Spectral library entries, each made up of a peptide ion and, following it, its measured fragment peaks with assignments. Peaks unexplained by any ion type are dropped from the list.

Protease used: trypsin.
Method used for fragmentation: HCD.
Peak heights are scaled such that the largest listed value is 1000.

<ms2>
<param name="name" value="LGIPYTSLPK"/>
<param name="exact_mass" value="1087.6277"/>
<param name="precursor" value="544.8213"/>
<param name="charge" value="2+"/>
<mz>143.117 147.112 171.113 226.155 233.128 244.165 261.124 284.196 344.160 357.249 362.172 394.221 403.227 444.285 449.203 562.286 708.389 805.444 958.516 975.554</mz>
<intensity>29 95 177 83 251 411 185 36 47 71 196 75 459 36 168 181 230 1000 30 88</intensity>
<label>"a2" "y1" "b2" "y2-H2O" "int(PY-CO)" "y2" "int(PY)" "b3" "int(PYT-H2O)" "y3" "int(PYT)" "y7-H2O++" "y7++" "y4" "int(PYTS)" "int(PYTSL)" "y6" "y7" "y9-NH3" "y9"</label>
</ms2>
Match probability: 0.99

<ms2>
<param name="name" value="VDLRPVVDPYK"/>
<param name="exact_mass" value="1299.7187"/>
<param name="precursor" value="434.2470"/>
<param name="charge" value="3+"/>
<mz>147.112 169.133 187.107 197.129 215.102 233.128 261.123 270.192 291.173 292.166 310.176 385.220 389.219 407.228 411.224 466.313 484.289 522.256 543.816 581.340 601.332 621.326 652.418 680.407 817.445 894.506</mz>
<intensity>370 31 152 29 111 329 239 64 24 23 314 141 30 1000 90 76 53 54 209 65 311 30 70 950 100 29</intensity>
<label>"y1" "int(PV-CO)" "a2" "int(PV)" "b2" "int(PY-CO)" "int(PY)" "int(LR)" "b5++" "y2-H2O" "y2" "int(DLR)" "y3-H2O" "y3" "int(PVVD)" "int(LRPV)" "b4" "y4" "y9++" "b5" "y10++" "y5" "a6" "b6" "y7" "b8"</label>
</ms2>
Match probability: 0.99